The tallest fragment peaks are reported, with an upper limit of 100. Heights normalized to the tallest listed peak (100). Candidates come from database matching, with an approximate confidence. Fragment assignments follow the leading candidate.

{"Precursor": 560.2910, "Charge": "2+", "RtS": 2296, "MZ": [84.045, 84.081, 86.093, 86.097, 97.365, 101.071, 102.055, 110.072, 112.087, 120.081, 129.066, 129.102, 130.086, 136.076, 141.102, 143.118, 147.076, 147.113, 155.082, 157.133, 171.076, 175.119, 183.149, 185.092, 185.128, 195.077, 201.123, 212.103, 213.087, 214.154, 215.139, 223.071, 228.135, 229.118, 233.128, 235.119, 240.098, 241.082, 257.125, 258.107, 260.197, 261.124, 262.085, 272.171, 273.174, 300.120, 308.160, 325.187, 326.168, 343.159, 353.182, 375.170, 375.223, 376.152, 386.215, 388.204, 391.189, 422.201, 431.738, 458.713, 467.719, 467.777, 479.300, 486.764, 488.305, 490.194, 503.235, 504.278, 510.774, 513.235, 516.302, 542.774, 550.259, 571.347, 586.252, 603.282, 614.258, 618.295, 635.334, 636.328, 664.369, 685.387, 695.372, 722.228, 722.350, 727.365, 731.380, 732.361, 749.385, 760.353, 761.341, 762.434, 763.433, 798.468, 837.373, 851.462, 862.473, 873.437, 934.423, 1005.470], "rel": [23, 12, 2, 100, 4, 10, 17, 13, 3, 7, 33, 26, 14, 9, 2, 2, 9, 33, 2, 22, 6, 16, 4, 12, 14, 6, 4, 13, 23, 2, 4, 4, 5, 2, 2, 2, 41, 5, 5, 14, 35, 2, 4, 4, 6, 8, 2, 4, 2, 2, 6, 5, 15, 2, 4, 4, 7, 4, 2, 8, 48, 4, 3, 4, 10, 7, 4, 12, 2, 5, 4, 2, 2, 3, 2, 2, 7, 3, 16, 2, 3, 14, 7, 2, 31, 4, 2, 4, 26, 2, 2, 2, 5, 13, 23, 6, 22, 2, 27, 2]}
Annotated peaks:
147.11 y1 +K
260.20 y2 +I
375.22 y3 +D
488.31 y4 +L
635.33 y5 +M[Oxidation]
749.39 y6 +N
862.47 y7 +L
431.74 y7^2
258.11 b2 +EQ
129.10 y1-H2O
130.09 y1-NH3
571.35 y5-CH4SO
685.39 y6-CH4SO
731.38 y6-H2O
732.36 y6-NH3
798.47 y7-CH4SO
486.76 y8-H2O^2
240.10 b2-H2O
241.08 b2-NH3
353.18 b3-H2O
614.26 b5-H2O
102.06 a1
375.17 internal-LNM[Oxidation]
376.15 internal-M[Oxidation]LD
490.19 internal-NM[Oxidation]LD
84.05 immonium E-H2O
84.08 immonium K-NH3
86.10 immonium L/I
101.07 immonium Q
Assignment: EQLNM[Oxidation]LDIK
Probability correct: 99%
Molecular formula: C47H82N12O17S; Monoisotopic mass: 1118.5642 Da; Backbone bonds with an ion: 7 of 8; Source protein: Fructose-1,6-bisphosphatase (Pden_1876, A1B377); Residues whose order the peaks leave open: E1-Q2

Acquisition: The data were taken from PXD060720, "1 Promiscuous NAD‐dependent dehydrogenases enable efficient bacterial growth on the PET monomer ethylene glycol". The biological source of the sample is Paracoccus denitrificans SD1. Sample conditions: material: cells. Proteolysis was carried out with trypsin. Instrument and fragmentation method: Orbitrap Exploris 480, HCD.